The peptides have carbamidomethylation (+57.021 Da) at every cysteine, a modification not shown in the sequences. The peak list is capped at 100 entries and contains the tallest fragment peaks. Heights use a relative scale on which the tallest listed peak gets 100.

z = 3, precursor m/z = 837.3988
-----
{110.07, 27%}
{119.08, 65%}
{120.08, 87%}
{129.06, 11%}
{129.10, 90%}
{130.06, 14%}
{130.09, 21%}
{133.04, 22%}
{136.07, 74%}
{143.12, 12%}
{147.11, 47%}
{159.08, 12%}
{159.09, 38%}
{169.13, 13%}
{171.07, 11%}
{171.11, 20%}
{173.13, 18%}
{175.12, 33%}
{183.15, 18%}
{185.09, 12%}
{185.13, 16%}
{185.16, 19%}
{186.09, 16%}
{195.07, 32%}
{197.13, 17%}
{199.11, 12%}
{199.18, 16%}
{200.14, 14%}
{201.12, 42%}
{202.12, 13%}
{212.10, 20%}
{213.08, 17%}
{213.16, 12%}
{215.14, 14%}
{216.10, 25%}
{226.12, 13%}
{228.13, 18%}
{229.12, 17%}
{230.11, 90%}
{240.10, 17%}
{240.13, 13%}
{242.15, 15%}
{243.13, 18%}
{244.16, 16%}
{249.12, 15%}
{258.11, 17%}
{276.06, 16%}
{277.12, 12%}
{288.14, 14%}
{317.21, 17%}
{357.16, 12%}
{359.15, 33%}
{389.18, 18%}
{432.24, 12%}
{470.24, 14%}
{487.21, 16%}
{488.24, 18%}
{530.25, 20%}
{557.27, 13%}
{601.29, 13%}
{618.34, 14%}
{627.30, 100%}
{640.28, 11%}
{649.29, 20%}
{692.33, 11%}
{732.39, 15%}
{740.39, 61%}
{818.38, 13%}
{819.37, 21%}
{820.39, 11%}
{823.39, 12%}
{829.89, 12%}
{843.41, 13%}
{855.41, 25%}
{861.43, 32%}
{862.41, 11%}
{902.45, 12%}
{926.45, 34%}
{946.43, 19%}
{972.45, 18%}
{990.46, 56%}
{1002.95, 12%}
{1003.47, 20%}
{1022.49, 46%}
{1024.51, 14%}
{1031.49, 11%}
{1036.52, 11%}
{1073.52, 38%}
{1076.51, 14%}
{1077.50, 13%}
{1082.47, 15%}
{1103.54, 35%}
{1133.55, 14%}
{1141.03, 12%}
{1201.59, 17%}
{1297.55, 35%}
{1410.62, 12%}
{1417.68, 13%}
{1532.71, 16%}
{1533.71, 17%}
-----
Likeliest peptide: TQEFLDMIDTDKFADLPPEER (99%)
Error: +2.5 ppm
Explained intensity: 32%
Bond coverage: 14 of 20
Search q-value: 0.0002
Residues whose order the peaks leave open: T1-Q2, F4-L5, D6-M7, T10-D11, P18-E20
Ions assigned:
mz,ion
175.12,y1 +R
530.25,y4 +PEE
627.30,y5 +P
740.39,y6 +L
855.41,y7 +D
926.45,y8 +A
1073.52,y9 +F
1201.59,y10 +K
1417.68,y12 +TD
1532.71,y13 +D
823.39,y14(2+) +I
946.43,y16(2+) +DM
1076.51,y18(2+) +FL
1141.03,y19(2+) +E
230.11,b2 +TQ
359.15,b3 +E
212.10,b2-H2O
213.08,b2-NH3
601.29,b5-H2O
819.37,b14-H2O(2+)
202.12,a2
120.08,immonium F
1533.71,y13 iso1

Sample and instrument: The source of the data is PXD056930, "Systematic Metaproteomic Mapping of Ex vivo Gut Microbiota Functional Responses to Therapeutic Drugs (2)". Experimental condition: organism: human gut metagenome; material: feces (ex vivo cultured gut microbiota). Enzyme: trypsin. Spectra from Orbitrap Exploris 480, fragmentation method HCD.